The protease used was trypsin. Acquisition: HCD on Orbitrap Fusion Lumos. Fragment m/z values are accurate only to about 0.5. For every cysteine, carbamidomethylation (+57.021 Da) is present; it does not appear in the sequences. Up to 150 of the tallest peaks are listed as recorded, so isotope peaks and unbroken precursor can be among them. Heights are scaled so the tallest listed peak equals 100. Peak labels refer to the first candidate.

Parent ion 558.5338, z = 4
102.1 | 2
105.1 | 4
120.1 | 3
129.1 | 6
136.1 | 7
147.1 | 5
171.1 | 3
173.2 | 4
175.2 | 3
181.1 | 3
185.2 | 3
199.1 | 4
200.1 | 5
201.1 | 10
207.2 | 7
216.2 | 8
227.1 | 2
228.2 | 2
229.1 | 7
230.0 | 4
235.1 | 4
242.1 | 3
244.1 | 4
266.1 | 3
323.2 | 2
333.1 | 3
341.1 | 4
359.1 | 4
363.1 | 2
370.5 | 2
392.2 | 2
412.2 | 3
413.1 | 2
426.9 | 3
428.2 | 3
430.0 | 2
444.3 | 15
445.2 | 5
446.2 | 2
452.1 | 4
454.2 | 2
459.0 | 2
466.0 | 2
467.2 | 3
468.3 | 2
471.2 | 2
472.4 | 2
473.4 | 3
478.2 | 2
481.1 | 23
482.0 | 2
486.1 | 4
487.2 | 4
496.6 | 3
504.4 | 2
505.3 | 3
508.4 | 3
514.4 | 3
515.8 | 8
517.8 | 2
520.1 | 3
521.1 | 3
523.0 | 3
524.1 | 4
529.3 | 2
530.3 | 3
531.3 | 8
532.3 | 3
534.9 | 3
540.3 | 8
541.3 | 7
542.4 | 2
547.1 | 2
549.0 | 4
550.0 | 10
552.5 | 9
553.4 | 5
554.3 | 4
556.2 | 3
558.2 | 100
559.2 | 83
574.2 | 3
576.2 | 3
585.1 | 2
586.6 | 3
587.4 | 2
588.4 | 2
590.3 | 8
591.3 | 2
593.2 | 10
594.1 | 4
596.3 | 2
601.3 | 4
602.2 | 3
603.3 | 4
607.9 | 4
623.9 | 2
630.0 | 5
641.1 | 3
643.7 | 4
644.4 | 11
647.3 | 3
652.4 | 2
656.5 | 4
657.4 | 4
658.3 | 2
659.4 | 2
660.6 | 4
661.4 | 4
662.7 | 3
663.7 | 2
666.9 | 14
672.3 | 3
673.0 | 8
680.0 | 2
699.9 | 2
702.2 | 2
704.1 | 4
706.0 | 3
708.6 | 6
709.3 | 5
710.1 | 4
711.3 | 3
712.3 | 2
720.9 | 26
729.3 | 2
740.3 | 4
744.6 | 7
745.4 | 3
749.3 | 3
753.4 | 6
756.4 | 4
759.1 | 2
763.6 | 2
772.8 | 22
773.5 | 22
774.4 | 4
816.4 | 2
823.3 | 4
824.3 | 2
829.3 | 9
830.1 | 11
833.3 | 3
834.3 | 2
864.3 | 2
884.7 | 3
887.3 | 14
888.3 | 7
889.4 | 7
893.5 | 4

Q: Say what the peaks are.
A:
147.1  y1
531.3  y5
644.4  y6
772.8  y14++
515.8  y14+++
829.3  y15++
893.5  y16++
216.2  b2
574.2  b5
666.9  b18+++ or y18-H2O+++
532.3  y5 iso1

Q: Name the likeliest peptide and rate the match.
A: SQETQLGAEDRKEDLPLSSK - confident